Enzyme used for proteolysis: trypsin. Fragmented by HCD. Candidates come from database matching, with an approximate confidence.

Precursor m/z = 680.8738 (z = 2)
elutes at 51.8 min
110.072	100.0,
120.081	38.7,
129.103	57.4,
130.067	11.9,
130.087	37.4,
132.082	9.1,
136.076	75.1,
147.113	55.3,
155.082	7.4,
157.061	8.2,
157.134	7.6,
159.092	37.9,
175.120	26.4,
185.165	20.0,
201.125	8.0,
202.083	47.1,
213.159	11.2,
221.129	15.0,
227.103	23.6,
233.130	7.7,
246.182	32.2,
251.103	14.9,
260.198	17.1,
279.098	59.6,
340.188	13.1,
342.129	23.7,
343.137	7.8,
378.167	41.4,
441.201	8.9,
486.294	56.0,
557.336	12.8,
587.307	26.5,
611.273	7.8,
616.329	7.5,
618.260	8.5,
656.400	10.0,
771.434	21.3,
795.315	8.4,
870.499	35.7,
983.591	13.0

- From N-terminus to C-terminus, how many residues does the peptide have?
  12 residues in total.

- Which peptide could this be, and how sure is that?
  1. YDVIVDVAPEIK (prob. 0.99)

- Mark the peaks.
  129.103 = y1-H2O, 130.087 = y1-NH3, 136.076 = imm Y, 147.113 = y1, 185.165 = int. VI-CO, 213.159 = int. VI, 227.103 = int. PE, 251.103 = a2, 260.198 = y2, 279.098 = b2, 340.188 = int. PEI, 378.167 = b3, 486.294 = y4, 557.336 = y5, 656.400 = y6, 771.434 = y7, 870.499 = y8, 983.591 = y9

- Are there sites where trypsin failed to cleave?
  No missed cleavages.

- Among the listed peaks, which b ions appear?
  b2 and b3.

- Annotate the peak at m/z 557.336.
  m/z 557.336, ion y5, the last 5 residues (APEIK), charge 1+.